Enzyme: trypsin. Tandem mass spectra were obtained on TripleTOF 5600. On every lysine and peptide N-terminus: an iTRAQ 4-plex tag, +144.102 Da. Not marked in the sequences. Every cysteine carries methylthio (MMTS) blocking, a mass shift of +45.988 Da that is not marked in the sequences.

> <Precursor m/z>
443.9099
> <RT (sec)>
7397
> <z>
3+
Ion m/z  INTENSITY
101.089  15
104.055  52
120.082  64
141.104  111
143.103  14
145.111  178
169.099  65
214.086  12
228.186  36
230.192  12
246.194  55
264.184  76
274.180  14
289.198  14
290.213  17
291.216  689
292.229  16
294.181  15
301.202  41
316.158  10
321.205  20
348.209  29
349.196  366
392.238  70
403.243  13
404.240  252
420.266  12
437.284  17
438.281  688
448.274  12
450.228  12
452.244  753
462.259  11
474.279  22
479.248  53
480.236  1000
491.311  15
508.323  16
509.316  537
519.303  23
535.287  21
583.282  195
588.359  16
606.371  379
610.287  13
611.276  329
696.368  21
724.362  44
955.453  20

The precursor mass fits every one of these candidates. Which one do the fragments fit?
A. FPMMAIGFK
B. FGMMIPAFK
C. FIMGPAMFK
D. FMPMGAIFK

Candidate B: FGMMIPAFK. The number of matched b and y ions is 2 for A, 8 for B, 2 for C and 2 for D.

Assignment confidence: high
Explained peaks:
104.055 imm M
120.082 imm F
264.184 a1
291.216 y1
321.205 a2
349.196 b2
438.281 y2
452.244 a3
480.236 b3
491.311 y3-H2O
509.316 y3
583.282 a4
588.359 y4-H2O
606.371 y4
611.276 b4
696.368 a5
724.362 b5